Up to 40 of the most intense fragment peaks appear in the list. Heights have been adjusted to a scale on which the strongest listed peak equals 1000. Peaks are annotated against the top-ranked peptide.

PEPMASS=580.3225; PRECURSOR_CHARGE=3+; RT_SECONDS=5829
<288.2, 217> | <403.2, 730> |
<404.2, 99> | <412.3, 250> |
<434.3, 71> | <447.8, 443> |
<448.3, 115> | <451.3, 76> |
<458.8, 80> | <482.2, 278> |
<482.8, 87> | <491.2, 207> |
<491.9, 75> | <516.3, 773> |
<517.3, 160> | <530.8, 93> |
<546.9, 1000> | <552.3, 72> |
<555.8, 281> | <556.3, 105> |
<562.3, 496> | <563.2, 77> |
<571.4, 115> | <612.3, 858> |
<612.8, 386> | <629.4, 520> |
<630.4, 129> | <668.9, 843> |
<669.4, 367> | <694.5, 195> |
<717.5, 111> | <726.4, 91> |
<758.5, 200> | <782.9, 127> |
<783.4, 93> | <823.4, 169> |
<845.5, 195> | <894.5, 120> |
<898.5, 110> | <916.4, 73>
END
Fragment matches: y2 288.2, y3 403.2, y4 516.3, y5 629.4, y6 758.5, y7 845.5, y8 916.4, y8++ 458.8, b1 434.3, b3 694.5, b4 823.4, b4++ 412.3, b5 894.5, b5++ 447.8, b6++ 491.2, b7++ 555.8, b8++ 612.3, b9++ 668.9, b10++ 726.4, b11++ 782.9, b7-H2O++ 546.9, b10-H2O++ 717.5, y3 13C 404.2, y4 13C 517.3, y5 13C 630.4
Candidate peptides:
#1 (+304.21)-EFIEASELLDLR: secure, 99%
Mods: a TMTpro tag on the N-terminus
Elemental formula: C72[13C]7H128N16[15N]2O25
Calculated monoisotopic mass: 1737.9474 Da
Intensity explained: 76%
Species: Streptomyces formicae
Order not shown by the fragments: F2-I3

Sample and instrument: organism=Streptomyces formicae. Digestion enzyme: trypsin. These are CID spectra acquired on Orbitrap Eclipse. MS2 resolution: low (0.5 m/z tolerance).